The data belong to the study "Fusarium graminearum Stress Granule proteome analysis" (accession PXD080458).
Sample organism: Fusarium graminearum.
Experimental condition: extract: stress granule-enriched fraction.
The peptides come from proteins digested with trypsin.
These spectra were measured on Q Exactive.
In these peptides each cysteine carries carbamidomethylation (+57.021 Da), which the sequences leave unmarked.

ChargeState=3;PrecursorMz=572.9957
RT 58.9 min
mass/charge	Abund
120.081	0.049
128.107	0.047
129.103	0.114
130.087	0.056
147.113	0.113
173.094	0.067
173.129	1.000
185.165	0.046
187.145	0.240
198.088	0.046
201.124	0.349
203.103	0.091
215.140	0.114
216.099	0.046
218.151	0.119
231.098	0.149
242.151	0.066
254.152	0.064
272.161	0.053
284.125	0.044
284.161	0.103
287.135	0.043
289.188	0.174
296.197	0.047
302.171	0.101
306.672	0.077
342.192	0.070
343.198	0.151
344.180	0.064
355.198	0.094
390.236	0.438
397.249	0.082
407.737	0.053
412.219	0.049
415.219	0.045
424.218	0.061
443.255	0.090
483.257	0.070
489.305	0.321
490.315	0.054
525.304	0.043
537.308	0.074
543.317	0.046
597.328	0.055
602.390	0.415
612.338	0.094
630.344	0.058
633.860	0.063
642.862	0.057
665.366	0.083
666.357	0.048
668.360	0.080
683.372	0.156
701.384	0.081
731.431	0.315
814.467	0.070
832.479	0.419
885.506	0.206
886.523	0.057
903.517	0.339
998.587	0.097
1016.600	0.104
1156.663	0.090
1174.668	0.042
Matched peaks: 147.11 y1, 218.15 y2, 289.19 y3, 390.24 y4, 489.31 y5, 602.39 y6, 731.43 y7, 832.48 y8, 903.52 y9, 1016.60 y10, 1174.67 y12, 201.12 b2, 302.17 b3, 543.32 b5, 630.34 b6, 701.38 b7, 814.47 b8, 885.51 b9, 129.10 y1-H2O, 130.09 y1-NH3, 272.16 y3-NH3, 407.74 y8-H2O^2, 443.26 y9-H2O^2, 998.59 y10-H2O, 1156.66 y12-H2O, 642.86 y13-H2O^2, 284.16 b3-H2O, 397.25 b4-H2O, 525.30 b5-H2O, 612.34 b6-H2O, 683.37 b7-H2O, 173.13 a2, 173.09 internal AT, 187.15 internal TL-CO, 198.09 internal QS-H2O, 203.10 internal TE-CO, 215.14 internal TL, 216.10 internal QS, 231.10 internal TE, 242.15 internal LQ, 287.14 internal QSA, 343.20 internal TLQ, 344.18 internal TEL, 415.22 internal LATE
Ranking:
1) TVTLQSALATELVTAAK, probability 99%
Theoretical neutral mass: 1715.9669 Da | Precursor mass error: -1.0 ppm | Intensity explained: 85% | Protein match: PPM-type phosphatase domain-containing protein (FUG_LOCUS472481, A0A4E9EHS7) | Position in protein: 327-343 | Species: Gibberella zeae | Measured neutral mass: 1715.965 Da | Order not fixed by the main ion series: T1-V2, L4-Q5